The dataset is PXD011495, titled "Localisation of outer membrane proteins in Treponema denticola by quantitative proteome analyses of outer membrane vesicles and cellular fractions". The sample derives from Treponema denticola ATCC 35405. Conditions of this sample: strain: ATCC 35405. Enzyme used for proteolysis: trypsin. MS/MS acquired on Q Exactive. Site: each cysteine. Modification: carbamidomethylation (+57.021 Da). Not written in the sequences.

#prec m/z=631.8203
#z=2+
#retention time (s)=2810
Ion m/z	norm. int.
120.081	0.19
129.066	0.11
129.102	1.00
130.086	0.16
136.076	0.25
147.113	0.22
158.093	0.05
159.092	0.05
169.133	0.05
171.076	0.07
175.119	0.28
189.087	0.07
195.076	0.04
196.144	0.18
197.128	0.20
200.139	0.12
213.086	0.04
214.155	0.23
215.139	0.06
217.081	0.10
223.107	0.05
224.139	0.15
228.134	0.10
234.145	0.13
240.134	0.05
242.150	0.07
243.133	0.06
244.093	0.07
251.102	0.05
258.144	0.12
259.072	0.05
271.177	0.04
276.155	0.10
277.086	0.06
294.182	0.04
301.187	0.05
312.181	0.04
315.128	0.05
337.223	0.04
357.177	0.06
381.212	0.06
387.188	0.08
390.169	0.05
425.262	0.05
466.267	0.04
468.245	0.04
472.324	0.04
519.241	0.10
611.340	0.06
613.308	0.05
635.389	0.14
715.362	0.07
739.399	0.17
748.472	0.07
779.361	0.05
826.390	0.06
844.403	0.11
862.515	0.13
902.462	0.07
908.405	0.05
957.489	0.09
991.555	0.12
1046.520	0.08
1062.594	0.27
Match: QLIEM(ox)LNEEK 99%
Precursor error: +2.9 ppm
Backbone bonds with an ion: 6 of 9
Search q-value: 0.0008
Measured neutral mass: 1261.626 Da
Marked peaks: 129.102 is y1-H2O, 130.086 is y1-NH3, 147.113 is y1, 214.155 is a2, 224.139 is b2-H2O, 242.150 is b2, 258.144 is y2-H2O, 276.155 is y2, 337.223 is b3-H2O, 357.177 is int. LNE, 387.188 is y3-H2O, 390.169 is int. IEM(ox), 466.267 is b4-H2O, 519.241 is y4, 715.362 is y6-CH4SO, 779.361 is y6, 844.403 is y7-CH4SO, 908.405 is y7, 957.489 is y8-CH4SO
Looks chimeric with: AKAENIYLIAR (2+), giving 175.119 is y1, 200.139 is b2, 271.177 is b3, 472.324 is y4, 635.389 is y5, 748.472 is y6, 862.515 is y7, 991.555 is y8, 1062.594 is y9